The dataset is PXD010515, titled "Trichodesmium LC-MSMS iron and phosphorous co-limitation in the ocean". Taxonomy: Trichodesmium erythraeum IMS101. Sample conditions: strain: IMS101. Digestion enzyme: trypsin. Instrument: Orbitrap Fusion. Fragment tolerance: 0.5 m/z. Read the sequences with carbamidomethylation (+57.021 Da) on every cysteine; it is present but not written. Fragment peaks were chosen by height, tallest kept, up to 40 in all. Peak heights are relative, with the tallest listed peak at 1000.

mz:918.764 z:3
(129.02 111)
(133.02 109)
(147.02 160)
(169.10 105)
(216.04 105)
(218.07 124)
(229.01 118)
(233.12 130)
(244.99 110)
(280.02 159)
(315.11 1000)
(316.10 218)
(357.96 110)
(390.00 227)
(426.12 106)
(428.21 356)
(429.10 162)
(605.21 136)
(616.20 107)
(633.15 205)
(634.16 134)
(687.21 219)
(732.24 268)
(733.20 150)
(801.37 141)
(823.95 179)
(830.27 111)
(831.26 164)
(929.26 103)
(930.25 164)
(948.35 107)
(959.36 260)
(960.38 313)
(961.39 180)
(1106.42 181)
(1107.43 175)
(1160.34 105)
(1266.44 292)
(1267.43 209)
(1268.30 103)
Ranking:
1. NTPYENEVLDEAICFGTNCVLPAK - very likely
Modifications: only the fixed ones | Theoretical neutral mass: 2753.2677 Da | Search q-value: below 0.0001 | Source protein: NAD(P)H-quinone oxidoreductase chain 4 2 (ndhD2, Q10ZG8) | Position in protein: 456-479 | Precursor neutral mass: 2753.270 Da | Residues the ladder does not order: N1-T2, P3-E5, N6-I13, G16-T17, C19-V20
Annotated peaks:
m/z 129.02: y1-H2O
m/z 147.02: y1
m/z 216.04: b2
m/z 218.07: y2
m/z 315.11: y3
m/z 428.21: y4
m/z 605.21: b5
m/z 687.21: y6
m/z 801.37: y7
m/z 830.27: b7-H2O
m/z 831.26: b7-NH3
m/z 929.26: b8-H2O
m/z 930.25: b8-NH3
m/z 959.36: y9
m/z 1106.42: y10
m/z 1266.44: y11
m/z 1267.43: y11 isotope